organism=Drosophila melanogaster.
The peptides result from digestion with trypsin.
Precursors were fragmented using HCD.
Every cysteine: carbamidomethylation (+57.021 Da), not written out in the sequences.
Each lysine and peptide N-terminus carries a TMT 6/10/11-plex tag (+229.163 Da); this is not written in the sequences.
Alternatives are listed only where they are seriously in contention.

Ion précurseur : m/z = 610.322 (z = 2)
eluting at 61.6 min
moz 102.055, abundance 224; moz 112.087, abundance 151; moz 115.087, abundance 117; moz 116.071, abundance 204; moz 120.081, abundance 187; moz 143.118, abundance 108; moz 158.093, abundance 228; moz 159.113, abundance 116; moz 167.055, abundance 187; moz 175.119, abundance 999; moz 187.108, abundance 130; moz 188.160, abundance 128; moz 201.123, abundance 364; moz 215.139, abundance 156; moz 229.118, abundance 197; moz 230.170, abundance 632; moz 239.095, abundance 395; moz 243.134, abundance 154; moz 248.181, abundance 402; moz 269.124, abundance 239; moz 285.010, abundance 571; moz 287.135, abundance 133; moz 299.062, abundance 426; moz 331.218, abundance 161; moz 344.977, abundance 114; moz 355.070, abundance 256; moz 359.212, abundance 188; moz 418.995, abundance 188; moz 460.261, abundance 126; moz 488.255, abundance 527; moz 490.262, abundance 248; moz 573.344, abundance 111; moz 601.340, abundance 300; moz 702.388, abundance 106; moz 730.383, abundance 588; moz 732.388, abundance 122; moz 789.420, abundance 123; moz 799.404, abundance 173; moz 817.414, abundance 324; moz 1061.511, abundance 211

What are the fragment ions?
* 175.119 = y1+
* 490.262 = y4+
* 732.388 = y6+
* 359.212 = b1+
* 488.255 = b2+
* 601.340 = b3+
* 730.383 = b4+
* 817.414 = b5+
* 158.093 = y1-NH3+
* 287.135 = y2-NH3+
* 799.404 = b5-H2O+
* 331.218 = a1+
* 460.261 = a2+
* 573.344 = a3+
* 702.388 = a4+
* 789.420 = a5+
* 159.113 = internal-SV-CO
* 187.108 = internal-SV
* 201.123 = internal-VE-CO
* 215.139 = internal-EL-CO
* 229.118 = internal-VE
* 243.134 = internal-EL
* 102.055 = Imm-E
* 112.087 = Imm-R-NH3
* 230.170 = tag ion

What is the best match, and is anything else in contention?
EELESVER
Reliability: secure

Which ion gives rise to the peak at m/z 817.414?
Peak m/z 817.414 -> b5+: the first 5 residues (EELES), charge 1+.

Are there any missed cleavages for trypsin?
No site was missed.

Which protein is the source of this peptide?
Small ovary, isoform A (sov, Q9W3W6), residues 1602 to 1609.